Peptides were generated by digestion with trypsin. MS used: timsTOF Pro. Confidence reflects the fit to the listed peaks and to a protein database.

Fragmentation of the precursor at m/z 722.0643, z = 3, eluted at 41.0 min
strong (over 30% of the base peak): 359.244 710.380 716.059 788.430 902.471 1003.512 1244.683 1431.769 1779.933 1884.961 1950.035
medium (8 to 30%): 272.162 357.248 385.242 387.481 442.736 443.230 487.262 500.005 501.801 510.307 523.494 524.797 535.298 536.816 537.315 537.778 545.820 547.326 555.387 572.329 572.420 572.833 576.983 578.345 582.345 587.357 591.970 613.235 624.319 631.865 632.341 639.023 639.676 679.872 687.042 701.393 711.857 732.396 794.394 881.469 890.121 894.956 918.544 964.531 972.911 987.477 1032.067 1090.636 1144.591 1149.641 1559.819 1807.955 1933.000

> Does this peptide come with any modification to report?
No.

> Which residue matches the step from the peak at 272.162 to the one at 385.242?
The gap is 113.080, which matches leucine or isoleucine (L/I), residue mass 113.084.

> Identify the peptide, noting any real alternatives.
TLGLPIHSVTAATNSNDILAR
Conf.: secure, 99%

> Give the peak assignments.
  272.162 b3+
  357.248 a4+
  359.244 y3+
  385.242 b4+
  442.736 y8-H2O++
  443.230 y8-NH3++
  510.307 b10++
  536.816 b11-H2O++
  537.778 y10++
  545.820 b11++
  572.329 b12-H2O++
  587.357 y5+
  631.865 b13++
  679.872 b14-H2O++
  701.393 y6+
  716.059 precursor-H2O+++
  732.396 b15++
  788.430 y7+
  881.469 y17-H2O++
  894.956 b18-NH3++
  902.471 y8+
  918.544 b9+
  1003.512 y9+
  1032.067 y20++
  1090.636 b11+
  1244.683 b13-H2O+
  1559.819 b16-H2O+
  1779.933 y17+
  1933.000 y19-NH3+
  1950.035 y19+

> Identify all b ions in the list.
b3, b4, b9, b10, b11, b13 and b15.

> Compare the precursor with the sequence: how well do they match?
Using the theoretical m/z of 722.0622, one obtains an error of +2.9 ppm.

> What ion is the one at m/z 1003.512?
m/z 1003.512 represents y9+, namely the last 9 residues (TNSNDILAR), charge 1+.